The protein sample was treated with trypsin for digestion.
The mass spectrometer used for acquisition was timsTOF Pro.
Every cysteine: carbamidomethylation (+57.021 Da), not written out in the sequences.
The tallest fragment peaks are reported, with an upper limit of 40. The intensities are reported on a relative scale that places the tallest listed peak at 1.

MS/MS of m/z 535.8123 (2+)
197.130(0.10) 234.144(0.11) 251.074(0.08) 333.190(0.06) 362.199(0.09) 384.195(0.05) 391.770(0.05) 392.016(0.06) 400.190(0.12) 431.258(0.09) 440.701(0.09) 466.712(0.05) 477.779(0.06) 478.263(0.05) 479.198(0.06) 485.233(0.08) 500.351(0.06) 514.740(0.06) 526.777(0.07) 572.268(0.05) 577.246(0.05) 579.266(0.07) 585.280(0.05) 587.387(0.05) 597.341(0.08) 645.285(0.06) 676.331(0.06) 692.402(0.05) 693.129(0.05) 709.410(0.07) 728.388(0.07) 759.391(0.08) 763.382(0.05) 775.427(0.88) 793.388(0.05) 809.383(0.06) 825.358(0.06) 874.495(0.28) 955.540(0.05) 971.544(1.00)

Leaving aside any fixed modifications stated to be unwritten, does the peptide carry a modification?
No.

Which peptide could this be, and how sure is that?
VPVSVNLQSK (prob. 99%)

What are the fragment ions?
mz,ion
234.144,y2
362.199,y3
775.427,y7
874.495,y8
971.544,y9
197.130,b2
709.410,b7
692.402,b7-NH3

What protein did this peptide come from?
Ribosomal L1 domain-containing protein 1 (RSL1D1, A4FV97), residues 177 to 186; the same sequence is also encoded elsewhere (other genes: 1).

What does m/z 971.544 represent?
Ion: y9. m/z: 971.544. Corresponds to the last 9 residues (PVSVNLQSK), charge 1+.

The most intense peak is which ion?
The peak at m/z 971.544 is y9: the last 9 residues (PVSVNLQSK), charge 1+.